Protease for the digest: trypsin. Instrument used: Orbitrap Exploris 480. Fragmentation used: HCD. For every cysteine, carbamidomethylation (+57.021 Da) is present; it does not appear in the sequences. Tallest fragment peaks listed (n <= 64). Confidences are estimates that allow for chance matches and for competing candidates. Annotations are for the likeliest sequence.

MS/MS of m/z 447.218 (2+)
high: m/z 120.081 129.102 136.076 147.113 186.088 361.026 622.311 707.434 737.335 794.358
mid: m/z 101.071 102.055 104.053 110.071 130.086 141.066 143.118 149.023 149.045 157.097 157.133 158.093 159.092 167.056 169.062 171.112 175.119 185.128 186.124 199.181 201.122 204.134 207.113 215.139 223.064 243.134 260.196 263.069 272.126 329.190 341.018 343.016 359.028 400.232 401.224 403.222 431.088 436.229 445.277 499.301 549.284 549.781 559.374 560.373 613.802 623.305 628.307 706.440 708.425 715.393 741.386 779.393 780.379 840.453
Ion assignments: 175.119 is y1 +R, 436.229 is y3 +FN, 622.311 is y4 +W, 737.335 is y5 +D, 794.358 is y6 +G, 157.097 is b2 +VG, 272.126 is b3 +D, 158.093 is y1-17, 129.102 is a2, 120.081 is imm F, 159.092 is imm W
What it could be:
#1 VGDWFNR (near certain, 98%)
Modified residues: none
Calculated monoisotopic mass: 892.4192 Da
Share of listed intensity explained: 31%
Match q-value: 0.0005